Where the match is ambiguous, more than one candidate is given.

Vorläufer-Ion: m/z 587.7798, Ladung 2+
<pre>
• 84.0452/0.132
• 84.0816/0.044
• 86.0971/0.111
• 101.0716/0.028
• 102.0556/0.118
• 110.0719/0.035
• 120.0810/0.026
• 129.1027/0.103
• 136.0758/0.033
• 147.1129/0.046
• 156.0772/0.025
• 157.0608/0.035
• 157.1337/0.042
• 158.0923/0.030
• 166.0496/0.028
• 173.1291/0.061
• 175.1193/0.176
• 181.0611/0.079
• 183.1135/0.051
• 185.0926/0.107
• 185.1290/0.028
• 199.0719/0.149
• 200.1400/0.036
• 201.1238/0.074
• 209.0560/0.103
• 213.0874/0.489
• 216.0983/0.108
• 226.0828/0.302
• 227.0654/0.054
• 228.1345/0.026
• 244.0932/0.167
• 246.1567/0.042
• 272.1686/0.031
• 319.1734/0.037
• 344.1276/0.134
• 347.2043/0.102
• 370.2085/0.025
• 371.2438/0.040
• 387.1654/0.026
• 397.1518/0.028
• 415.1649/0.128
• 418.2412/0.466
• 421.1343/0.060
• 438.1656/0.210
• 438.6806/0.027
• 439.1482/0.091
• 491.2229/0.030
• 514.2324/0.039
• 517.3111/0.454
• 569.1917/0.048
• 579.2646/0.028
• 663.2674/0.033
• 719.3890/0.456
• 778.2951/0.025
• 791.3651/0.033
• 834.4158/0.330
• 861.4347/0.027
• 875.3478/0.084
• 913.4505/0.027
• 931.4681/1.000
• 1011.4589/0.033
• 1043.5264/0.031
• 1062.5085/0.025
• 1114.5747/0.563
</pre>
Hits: {"ENPDMAVATAR": "very high"}
Molecular formula: C47H79N15O18S; Calculated monoisotopic mass: 1173.5448 Da; Precursor mass error: +0.2 ppm; Protein's organism: Sordaria macrospora; Neutral mass: 1173.545 Da; Order taken from the database: E1-N2, M5-A6
Marked peaks: imm(E-18) 84.0452; a1 102.0556; y1-17 158.0923; y1 175.1193; internal PD-28 185.0926; internal PD 213.0874; a2 216.0983; b2-18 226.0828; b2-17 227.0654; b2 244.0932; y2 246.1567; internal PDM 344.1276; y3 347.2043; internal PDMA 415.1649; y4 418.2412; b4-18 438.1656; b4-17 439.1482; internal PDMAV 514.2324; y5 517.3111; p-17(2+) 579.2646; y7 719.3890; y8 834.4158; y9-18 913.4505; y9 931.4681

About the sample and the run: The specimen is from Sordaria macrospora. The sample: material: mycelium; medium: Sordaria Westergaard's medium with 50 nM biotin and 40 mg/L arginine; time: 4 days growth; treatment: biotin boost 10 µM, 30 min; extract: biotin affinity purification (Strep-Tactin). Enzymatic digestion was performed using trypsin. Data acquired on Q Exactive HF. These are deconvoluted peaks, so an ion of higher charge, the precursor included, can appear at its 1+ m/z.